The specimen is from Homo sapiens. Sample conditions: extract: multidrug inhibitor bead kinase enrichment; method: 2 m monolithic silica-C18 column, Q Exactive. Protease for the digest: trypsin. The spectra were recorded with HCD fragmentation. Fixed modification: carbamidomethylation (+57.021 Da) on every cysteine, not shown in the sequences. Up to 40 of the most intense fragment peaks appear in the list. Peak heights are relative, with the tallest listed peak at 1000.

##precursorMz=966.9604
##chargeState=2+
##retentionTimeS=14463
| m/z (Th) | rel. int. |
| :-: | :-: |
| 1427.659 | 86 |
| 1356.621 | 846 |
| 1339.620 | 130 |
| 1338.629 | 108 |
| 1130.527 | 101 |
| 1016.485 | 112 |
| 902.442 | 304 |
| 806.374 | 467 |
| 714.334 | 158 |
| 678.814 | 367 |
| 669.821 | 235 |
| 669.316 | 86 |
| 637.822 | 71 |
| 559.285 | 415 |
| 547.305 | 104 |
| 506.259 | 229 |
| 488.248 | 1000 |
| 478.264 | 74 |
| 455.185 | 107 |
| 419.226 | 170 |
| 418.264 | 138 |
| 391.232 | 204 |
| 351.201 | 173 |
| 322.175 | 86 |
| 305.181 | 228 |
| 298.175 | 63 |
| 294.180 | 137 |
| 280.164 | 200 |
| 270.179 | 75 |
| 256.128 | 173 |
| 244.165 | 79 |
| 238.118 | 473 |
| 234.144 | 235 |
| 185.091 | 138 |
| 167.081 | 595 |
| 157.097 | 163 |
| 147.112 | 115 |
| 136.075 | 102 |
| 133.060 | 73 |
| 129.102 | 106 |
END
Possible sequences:
1) [Gln->pyro-Glu]-QPLPSAPENNPEEELASK | 99%
Mods: cyclisation to pyroglutamate on the N-terminus; Precursor error: -2.6 ppm; Precursor neutral mass: 1931.906 Da
Peaks accounted for: {"y1": 147.11, "y2": 234.14, "y3": 305.18, "y4": 418.26, "y5": 547.31, "y8": 902.44, "y9": 1016.49, "y10": 1130.53, "y12": 1356.62, "y12^2": 678.81, "y13": 1427.66, "y13^2": 714.33, "y15^2": 806.37, "b3": 322.18, "b4": 419.23, "b5": 506.26, "y1-H2O": 129.10, "b5-H2O": 488.25, "b6-H2O": 559.29, "a3": 294.18, "a4": 391.23, "a5": 478.26, "int PS-CO": 157.10, "int PS-H2O": 167.08, "int PS": 185.09, "int PSA-H2O": 238.12, "int PSA": 256.13, "int LPS-H2O": 280.16, "int LPS": 298.18, "int PENN": 455.19}